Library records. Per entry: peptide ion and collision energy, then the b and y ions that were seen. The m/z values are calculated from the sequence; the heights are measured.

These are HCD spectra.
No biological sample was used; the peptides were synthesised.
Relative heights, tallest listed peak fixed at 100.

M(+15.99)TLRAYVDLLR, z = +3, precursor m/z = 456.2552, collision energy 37
175.119 69 y1
249.090 3 b2
259.641 7 b4++
288.203 43 y2
295.160 2 b5++
401.287 84 y3
503.296 10 y8++
516.314 100 y4
518.276 5 b4
559.838 49 y9++
589.313 8 b5
610.362 13 y10++
752.376 7 b6
778.446 11 y6
849.483 18 y7

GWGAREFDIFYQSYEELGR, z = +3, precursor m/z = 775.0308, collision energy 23
175.119 4 y1
232.140 19 y2
244.108 6 b2
345.224 9 y3
383.690 2 y6++
460.206 5 b8++
474.267 13 y4
491.235 13 y8++
516.749 15 b9++
528.268 1 b5
572.767 29 y9++
590.283 32 b10++
603.310 32 y5
646.301 13 y10++
671.814 25 b11++
735.844 25 b12++
766.373 46 y6
779.360 23 b13++
804.379 2 b7
853.405 100 y7
860.891 4 b14++
919.406 14 b8
925.413 6 b15++
981.464 49 y8
989.934 4 b16++
1032.490 42 b9
1040.492 9 y17++
1046.476 2 b17++
1144.527 26 y9
1179.558 43 b10
1291.595 8 y10
1342.621 10 b11

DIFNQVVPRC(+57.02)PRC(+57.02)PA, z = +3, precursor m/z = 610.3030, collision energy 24
187.108 3 y2
229.118 20 b2
376.187 4 b3
490.230 2 b4
507.242 22 y8++
556.776 24 y9++
606.310 26 y10++
618.288 3 b5
670.340 22 y11++
717.357 2 b6
727.361 43 y12++
800.895 100 y13++
816.425 2 b7
870.427 4 b14++

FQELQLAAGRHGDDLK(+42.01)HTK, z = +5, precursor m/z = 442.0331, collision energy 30
147.113 34 y1
248.160 23 y2
276.134 76 b2
300.159 2 y7+++
334.708 14 y5++
385.219 24 y3
392.222 9 y6++
405.177 86 b3
435.893 20 y11+++
459.573 84 y12+++
478.246 10 y8++
483.252 100 y13+++
518.261 48 b4
520.946 11 y14+++
546.775 3 y9++
551.278 8 b15+++
555.325 24 y4
624.826 8 y10++
644.341 16 y17+++
646.320 20 b5
653.337 55 y11++
668.409 16 y5
688.855 71 y12++
724.374 57 y13++
759.404 3 b6
783.436 14 y6
898.463 3 y7
955.484 6 y8